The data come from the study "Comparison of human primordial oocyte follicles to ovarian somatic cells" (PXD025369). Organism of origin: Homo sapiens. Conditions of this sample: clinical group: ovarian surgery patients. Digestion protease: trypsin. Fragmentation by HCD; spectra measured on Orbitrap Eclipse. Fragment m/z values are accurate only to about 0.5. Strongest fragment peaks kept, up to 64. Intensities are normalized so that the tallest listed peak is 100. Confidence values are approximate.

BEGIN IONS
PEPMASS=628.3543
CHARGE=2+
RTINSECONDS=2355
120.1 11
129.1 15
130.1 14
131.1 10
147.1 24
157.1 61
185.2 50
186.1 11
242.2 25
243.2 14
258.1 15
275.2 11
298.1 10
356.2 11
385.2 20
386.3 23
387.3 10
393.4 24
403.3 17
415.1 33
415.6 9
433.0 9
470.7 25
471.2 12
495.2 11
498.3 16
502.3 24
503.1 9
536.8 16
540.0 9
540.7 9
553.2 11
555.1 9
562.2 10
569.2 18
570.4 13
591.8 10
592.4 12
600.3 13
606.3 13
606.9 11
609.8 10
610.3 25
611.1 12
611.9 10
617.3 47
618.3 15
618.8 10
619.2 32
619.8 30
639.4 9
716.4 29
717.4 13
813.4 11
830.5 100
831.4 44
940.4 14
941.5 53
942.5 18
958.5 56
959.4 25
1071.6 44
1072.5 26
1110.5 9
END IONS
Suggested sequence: AIIQNVDVQQK 0.99
Modified residues: none
Formula: C54H94N16O18
Theoretical neutral mass: 1254.6932 Da
Precursor mass error: +0.7 ppm
Cleavages seen: 9 of 10
From protein: Tudor domain-containing protein 1 (TDRD1, Q9BXT4)
Taxon: Homo sapiens
Fragment assignments: 147.1 y1; 275.2 y2; 403.3 y3; 502.3 y4; 617.3 y5; 716.4 y6; 830.5 y7; 958.5 y8; 1071.6 y9; 185.2 b2; 298.1 b3; 639.4 b6; 129.1 y1-H2O; 258.1 y2-NH3; 385.2 y3-H2O; 600.3 y5-NH3; 813.4 y7-NH3; 941.5 y8-NH3; 157.1 a2; 619.2 precursor-H2O^2+; 503.1 y4 isotope; 618.3 y5 isotope; 717.4 y6 isotope; 831.4 y7 isotope; 942.5 y8-NH3 isotope; 959.4 y8 isotope; 1072.5 y9 isotope